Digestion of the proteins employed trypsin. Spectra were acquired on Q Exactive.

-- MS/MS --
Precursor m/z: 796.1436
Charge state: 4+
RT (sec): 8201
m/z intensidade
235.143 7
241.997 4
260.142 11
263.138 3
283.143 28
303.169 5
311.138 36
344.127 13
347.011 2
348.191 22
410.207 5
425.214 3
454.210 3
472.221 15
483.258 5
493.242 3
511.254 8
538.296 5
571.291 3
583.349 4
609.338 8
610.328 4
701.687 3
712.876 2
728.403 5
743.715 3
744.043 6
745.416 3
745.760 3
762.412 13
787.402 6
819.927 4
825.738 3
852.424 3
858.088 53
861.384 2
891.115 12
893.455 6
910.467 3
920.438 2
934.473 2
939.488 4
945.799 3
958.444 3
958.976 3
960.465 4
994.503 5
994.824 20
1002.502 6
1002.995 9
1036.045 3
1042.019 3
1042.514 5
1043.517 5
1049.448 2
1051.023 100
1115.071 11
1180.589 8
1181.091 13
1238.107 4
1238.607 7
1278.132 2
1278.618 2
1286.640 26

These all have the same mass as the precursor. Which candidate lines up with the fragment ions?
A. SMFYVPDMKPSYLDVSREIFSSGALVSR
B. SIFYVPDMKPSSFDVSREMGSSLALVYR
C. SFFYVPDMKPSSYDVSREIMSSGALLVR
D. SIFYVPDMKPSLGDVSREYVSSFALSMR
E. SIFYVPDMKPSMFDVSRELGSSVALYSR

The answer is E, SIFYVPDMKPSMFDVSRELGSSVALYSR. For the b and y ions, the match counts are 1 for A, 17 for B, 0 for C, 16 for D and 24 for E.

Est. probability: 90%
Assignments: 235.143 = internal YV-28, 260.142 = internal MK, 263.138 = internal YV, 283.143 = internal FY-28, 311.138 = internal FY, 344.127 = internal PDM, 348.191 = b_3, 410.207 = internal FYV, 425.214 = y_3, 472.221 = internal PDMK, 483.258 = a_4, 493.242 = b_4-18, 511.254 = b_4, 538.296 = y_4, 609.338 = y_5, 610.328 = b_5, 712.876 = y_13(2+), 743.715 = y_20(3+), 744.043 = y_20(3+) isotope, 762.412 = y_14(2+), 787.402 = y_21(3+), 819.927 = y_15(2+), 825.738 = y_22(3+), 858.088 = y_23(3+), 891.115 = y_24(3+), 893.455 = y_16(2+), 939.488 = y_9, 958.976 = y_17(2+), 994.503 = y_26(3+), 1002.502 = y_18(2+), 1042.019 = y_19-18(2+), 1042.514 = y_19-17(2+), 1051.023 = y_19(2+), 1115.071 = y_20(2+), 1180.589 = y_21(2+), 1181.091 = y_21(2+) isotope, 1238.107 = y_22(2+), 1238.607 = y_22(2+) isotope, 1278.132 = b_23-18(2+), 1278.618 = b_23-17(2+), 1286.640 = y_23(2+)